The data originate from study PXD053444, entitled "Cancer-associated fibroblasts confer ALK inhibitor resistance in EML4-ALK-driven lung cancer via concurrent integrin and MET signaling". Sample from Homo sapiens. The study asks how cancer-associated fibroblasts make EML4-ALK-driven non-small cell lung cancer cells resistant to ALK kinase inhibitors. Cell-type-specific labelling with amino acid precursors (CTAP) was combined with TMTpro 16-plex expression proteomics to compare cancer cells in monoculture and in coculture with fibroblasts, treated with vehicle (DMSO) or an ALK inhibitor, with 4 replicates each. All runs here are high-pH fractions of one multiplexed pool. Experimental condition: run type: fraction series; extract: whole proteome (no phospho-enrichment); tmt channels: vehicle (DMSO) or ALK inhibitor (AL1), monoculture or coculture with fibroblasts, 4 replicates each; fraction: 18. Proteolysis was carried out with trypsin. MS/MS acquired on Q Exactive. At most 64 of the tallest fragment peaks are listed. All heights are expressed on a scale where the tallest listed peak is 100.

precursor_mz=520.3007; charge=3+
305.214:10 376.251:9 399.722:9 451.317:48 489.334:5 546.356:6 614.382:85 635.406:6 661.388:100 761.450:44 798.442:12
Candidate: (tmtpro)-AIGDHFYK(tmtpro)
Assignment confidence: confident, 99%
Next best: none close
Modified residues: a TMTpro tag on the N-terminus and a TMTpro tag on K8
Theoretical neutral mass: 1557.8801 Da
Error: +0.1 ppm
Bond coverage: 7 of 7
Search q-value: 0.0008
Species: Homo sapiens
Measured neutral mass: 1557.880 Da
Residues the ladder does not order: none
Peak identities:
661.388 b(4)
614.382 y(2)
451.317 y(1)
761.450 y(3)
798.442 b(5)
305.214 cleaved tag
376.251 b(1)
399.722 b(5)^2
546.356 b(3)
489.334 b(2)